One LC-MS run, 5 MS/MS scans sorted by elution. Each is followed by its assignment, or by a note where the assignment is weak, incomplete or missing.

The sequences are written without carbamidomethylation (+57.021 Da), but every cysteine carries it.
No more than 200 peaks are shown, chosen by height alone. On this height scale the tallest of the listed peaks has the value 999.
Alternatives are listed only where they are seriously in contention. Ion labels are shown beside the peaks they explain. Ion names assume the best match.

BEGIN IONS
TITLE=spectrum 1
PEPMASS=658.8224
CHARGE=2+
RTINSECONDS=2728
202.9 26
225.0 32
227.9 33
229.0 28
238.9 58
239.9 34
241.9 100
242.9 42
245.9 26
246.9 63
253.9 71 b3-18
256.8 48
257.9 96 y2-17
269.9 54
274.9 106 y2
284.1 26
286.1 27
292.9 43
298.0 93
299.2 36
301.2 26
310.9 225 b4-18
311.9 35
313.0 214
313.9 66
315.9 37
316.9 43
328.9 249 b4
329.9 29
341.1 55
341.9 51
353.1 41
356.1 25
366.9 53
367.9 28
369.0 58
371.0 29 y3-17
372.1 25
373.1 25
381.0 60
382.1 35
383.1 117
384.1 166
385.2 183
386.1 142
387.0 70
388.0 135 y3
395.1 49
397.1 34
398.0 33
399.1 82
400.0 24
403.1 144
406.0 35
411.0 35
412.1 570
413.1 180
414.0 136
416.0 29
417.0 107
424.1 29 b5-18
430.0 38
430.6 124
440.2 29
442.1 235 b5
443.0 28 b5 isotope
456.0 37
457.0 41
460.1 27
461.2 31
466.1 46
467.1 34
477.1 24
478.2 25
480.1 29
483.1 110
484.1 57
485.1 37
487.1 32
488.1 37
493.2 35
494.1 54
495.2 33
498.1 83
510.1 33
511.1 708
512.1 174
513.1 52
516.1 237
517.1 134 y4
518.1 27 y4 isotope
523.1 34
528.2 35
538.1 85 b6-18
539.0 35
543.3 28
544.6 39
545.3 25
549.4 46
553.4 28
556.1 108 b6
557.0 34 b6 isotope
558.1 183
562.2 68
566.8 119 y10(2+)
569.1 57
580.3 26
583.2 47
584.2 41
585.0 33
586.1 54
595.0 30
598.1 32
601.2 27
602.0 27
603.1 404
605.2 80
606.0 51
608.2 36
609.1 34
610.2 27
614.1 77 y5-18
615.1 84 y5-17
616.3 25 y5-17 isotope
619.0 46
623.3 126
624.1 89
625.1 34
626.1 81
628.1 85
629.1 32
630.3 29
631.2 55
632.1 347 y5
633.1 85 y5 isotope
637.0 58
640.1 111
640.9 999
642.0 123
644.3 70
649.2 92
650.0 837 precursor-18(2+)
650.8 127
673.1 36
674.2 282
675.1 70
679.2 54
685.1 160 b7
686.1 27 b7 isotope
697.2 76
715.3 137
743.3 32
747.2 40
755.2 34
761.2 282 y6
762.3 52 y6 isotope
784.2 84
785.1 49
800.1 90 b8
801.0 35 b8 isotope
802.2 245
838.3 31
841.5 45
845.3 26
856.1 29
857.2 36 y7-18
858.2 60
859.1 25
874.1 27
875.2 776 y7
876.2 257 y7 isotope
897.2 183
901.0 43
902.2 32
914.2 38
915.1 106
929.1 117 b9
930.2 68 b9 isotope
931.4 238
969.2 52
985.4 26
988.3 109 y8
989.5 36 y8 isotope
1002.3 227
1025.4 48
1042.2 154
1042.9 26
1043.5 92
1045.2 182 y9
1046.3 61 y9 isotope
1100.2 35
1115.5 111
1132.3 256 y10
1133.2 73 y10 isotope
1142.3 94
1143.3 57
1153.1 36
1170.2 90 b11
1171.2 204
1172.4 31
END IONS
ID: (+26)-ASSGLNEDEIQK
Estimated probability: 0.80

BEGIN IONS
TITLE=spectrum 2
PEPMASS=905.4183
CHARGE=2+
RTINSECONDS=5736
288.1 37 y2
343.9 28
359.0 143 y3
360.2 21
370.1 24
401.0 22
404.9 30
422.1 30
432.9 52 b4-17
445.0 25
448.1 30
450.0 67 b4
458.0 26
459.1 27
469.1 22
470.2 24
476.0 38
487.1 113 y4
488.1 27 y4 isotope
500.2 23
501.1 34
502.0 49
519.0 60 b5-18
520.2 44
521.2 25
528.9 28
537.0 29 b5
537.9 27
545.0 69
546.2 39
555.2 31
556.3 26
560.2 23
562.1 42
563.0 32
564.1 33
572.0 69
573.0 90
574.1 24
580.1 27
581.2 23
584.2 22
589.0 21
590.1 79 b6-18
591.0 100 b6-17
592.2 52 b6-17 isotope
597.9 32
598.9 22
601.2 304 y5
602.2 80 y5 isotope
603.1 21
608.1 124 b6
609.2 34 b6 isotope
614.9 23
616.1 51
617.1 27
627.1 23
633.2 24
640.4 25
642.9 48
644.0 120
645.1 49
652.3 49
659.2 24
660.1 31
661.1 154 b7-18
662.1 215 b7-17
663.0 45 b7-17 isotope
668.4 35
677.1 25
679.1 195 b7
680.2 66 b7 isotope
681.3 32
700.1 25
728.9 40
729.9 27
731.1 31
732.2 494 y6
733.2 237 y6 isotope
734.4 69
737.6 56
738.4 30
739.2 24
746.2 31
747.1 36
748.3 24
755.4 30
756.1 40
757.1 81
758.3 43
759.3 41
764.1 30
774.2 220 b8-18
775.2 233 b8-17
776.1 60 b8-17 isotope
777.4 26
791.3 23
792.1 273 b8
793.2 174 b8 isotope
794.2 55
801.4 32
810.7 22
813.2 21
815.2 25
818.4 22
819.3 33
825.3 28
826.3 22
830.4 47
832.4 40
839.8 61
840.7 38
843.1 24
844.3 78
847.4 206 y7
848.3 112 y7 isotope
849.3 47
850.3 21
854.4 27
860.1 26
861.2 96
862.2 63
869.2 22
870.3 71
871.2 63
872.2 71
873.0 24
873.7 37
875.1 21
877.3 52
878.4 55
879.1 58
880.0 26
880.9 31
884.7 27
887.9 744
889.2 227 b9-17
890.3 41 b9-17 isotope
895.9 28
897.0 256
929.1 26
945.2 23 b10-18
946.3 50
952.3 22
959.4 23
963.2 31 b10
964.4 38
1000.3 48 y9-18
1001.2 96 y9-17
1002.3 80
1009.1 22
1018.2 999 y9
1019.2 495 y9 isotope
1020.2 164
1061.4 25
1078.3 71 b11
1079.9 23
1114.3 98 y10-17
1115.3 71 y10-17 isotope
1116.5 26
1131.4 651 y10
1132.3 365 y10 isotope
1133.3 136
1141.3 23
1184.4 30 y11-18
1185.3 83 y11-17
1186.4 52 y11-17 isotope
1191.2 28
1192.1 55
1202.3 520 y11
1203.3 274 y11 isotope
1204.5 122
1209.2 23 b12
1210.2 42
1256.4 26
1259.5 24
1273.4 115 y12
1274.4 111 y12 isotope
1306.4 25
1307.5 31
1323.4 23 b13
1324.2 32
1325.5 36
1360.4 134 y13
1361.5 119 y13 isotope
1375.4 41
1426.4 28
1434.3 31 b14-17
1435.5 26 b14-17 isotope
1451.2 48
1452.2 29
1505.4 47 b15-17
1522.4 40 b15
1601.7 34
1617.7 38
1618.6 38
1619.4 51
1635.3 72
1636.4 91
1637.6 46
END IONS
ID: N(deam)GYNSAALNGDMNQALR
Estimated probability: 0.65
Other candidates: NGYN(deam)SAALNGDMNQALR (0.20)
These differ only in where the modification sits.

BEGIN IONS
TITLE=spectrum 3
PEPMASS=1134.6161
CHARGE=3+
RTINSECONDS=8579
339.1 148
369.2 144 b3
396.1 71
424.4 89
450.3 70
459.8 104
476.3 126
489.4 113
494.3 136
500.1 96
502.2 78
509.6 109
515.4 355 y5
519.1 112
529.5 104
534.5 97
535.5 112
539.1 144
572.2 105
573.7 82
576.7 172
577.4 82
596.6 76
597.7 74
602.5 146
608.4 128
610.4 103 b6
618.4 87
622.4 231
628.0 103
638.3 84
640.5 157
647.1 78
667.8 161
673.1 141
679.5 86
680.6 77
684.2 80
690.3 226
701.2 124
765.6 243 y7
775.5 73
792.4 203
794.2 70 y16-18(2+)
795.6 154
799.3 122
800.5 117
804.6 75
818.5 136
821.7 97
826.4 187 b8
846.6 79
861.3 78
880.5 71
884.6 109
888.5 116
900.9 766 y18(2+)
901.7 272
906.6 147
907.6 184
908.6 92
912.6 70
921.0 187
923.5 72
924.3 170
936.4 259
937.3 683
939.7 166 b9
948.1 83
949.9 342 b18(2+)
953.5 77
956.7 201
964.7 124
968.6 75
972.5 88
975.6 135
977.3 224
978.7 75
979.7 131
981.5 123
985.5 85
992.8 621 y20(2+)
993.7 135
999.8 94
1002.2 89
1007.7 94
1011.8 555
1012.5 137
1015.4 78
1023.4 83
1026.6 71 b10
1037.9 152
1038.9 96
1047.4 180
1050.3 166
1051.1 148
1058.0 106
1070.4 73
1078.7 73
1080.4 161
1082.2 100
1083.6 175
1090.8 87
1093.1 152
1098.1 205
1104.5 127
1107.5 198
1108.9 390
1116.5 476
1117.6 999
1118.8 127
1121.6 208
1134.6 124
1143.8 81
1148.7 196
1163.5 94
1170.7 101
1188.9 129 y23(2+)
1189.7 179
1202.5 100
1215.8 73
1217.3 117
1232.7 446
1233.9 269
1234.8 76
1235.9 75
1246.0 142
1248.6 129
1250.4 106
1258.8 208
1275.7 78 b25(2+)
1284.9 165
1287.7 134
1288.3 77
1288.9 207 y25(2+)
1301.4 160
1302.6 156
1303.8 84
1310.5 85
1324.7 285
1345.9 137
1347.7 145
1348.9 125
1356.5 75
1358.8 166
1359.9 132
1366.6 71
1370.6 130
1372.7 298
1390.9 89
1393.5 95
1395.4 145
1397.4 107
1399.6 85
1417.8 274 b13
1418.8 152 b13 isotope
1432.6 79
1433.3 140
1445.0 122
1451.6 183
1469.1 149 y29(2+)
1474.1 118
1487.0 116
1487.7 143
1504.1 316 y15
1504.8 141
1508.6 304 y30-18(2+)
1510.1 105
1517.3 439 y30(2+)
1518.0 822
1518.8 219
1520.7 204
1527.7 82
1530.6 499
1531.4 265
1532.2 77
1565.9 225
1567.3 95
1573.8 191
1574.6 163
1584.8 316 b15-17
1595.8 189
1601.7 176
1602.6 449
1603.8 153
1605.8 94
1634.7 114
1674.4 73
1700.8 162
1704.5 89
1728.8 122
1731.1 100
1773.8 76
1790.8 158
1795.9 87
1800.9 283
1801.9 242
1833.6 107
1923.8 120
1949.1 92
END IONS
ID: (+26)-TQLPSGSELSLYDIAPVTPGVAVDLSHIPTAVK
Estimated probability: 0.35

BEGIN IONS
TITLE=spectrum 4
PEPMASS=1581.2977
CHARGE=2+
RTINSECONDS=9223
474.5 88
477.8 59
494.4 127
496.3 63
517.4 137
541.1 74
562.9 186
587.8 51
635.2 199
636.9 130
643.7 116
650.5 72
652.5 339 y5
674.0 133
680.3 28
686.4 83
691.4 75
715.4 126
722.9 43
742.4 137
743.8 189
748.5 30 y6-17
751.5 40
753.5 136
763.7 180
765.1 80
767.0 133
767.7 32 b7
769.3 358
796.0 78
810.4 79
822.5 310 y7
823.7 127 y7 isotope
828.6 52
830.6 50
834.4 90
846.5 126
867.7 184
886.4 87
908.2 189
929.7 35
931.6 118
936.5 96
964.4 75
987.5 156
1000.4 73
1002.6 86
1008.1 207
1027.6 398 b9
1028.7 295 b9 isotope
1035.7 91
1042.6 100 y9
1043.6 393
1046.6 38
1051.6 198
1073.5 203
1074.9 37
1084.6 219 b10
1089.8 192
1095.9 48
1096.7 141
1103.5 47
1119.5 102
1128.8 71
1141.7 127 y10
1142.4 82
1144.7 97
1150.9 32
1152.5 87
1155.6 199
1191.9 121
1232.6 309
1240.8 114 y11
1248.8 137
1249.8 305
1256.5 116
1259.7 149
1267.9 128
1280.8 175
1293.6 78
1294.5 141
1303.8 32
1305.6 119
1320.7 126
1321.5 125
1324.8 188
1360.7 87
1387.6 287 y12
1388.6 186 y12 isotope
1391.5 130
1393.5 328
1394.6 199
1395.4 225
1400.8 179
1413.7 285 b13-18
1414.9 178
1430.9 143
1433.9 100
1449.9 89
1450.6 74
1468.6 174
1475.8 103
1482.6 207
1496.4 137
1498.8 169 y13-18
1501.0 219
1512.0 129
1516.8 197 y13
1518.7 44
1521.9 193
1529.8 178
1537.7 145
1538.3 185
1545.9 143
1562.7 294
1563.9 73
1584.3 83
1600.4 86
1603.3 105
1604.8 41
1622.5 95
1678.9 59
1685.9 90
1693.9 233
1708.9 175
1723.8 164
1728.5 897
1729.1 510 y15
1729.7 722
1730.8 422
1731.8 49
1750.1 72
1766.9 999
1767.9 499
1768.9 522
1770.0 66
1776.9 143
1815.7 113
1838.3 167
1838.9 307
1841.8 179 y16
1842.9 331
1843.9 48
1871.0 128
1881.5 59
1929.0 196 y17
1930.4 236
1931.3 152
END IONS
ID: EVNVPVEFIGFSIPDEFVVGYGIDYAQR picked at isotope +2
Estimated probability: 0.85

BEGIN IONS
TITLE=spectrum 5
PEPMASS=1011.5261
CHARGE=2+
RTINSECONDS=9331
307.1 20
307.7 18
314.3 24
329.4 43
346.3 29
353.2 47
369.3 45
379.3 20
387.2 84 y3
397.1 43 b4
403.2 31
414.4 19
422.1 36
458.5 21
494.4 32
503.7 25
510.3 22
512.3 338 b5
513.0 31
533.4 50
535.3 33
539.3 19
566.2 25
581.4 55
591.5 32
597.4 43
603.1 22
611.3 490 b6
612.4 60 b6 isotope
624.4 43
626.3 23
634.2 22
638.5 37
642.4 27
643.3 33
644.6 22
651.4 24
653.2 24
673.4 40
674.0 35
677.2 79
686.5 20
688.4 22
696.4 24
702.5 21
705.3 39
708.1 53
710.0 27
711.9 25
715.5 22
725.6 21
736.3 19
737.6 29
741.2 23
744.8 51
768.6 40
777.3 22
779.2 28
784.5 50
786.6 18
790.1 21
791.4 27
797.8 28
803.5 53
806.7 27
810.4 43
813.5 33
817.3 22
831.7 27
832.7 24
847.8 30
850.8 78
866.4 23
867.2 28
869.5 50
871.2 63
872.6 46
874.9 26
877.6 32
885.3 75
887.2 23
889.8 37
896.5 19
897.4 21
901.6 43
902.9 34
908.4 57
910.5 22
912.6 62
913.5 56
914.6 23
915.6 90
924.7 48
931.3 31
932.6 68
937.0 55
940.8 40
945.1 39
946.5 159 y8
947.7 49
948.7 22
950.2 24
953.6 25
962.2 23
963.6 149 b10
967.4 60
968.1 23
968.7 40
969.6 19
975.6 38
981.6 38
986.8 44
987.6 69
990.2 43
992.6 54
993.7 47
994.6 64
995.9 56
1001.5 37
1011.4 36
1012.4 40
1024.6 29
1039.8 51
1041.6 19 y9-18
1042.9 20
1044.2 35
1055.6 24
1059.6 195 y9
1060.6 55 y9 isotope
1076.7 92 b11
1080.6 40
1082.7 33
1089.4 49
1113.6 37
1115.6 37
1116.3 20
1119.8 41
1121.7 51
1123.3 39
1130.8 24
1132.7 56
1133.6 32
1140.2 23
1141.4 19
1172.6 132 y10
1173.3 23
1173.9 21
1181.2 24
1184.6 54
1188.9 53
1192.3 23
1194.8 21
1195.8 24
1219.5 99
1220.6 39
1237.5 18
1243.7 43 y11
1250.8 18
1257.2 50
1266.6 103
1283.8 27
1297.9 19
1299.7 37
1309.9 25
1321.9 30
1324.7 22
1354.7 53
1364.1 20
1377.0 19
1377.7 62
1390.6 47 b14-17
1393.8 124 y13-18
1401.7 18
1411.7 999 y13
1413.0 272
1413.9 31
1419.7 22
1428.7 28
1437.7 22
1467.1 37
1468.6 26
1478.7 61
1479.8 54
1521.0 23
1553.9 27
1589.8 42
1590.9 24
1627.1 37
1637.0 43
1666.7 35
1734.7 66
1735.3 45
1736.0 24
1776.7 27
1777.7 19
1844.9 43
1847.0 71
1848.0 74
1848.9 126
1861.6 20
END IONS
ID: AN(-nh3)DIDVPAALIDSEIDVLR
Estimated probability: 0.70

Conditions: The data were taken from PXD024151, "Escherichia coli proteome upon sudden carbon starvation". Species sampled: Escherichia coli. Experimental condition: material: cells. Digestion: trypsin. Instrument: LTQ Orbitrap Elite, CID. Fragment masses are of low resolution, good to about 0.5 m/z.